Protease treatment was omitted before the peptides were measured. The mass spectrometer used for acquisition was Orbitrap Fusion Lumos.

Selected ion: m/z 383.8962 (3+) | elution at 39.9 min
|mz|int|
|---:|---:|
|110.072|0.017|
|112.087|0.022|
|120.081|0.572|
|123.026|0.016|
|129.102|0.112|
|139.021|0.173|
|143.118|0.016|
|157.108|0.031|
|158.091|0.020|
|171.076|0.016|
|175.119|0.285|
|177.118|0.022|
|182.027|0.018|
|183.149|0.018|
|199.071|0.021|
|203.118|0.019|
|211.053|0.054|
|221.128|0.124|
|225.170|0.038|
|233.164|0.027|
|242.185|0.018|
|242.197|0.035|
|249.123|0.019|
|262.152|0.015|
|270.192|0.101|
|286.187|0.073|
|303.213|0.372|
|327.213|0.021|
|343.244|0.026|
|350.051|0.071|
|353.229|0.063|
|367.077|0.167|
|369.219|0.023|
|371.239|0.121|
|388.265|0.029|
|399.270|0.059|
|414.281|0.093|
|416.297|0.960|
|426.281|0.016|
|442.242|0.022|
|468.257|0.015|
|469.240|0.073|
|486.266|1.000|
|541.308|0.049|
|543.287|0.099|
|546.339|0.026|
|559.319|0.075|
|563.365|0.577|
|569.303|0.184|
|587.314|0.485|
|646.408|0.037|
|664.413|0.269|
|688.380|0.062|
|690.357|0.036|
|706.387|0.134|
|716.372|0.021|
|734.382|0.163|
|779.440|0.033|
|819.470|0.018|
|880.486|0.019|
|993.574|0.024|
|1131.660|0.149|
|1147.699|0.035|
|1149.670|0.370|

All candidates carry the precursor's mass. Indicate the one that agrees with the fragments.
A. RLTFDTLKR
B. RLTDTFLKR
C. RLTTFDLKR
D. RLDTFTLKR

B
Matched b and y ion counts: 9 for A, 13 for B, 9 for C and 9 for D.

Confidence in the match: almost certain
Annotated peaks: 112.087 = immonium R-NH3 | 120.081 = immonium F | 157.108 = y1-H2O+ | 158.091 = y1-NH3+ | 175.119 = y1+ | 177.118 = b3-H2O++ | 221.128 = TF-CO internal | 242.185 = LK internal | 242.197 = a2+ | 249.123 = TF internal | 270.192 = b2+ | 286.187 = y2-NH3+ | 303.213 = y2+ | 343.244 = a3+ | 353.229 = b3-H2O+ | 371.239 = b3+ | 399.270 = y3-NH3+ | 416.297 = y3+ | 468.257 = b4-H2O+ | 469.240 = b4-NH3+ | 486.266 = b4+ | 546.339 = y4-NH3+ | 559.319 = a5+ | 563.365 = y4+ | 569.303 = b5-H2O+ | 587.314 = b5+ | 646.408 = y5-H2O+ | 664.413 = y5+ | 706.387 = a6+ | 716.372 = b6-H2O+ | 734.382 = b6+ | 779.440 = y6+ | 880.486 = y7+ | 993.574 = y8+ | 1149.670 = parent+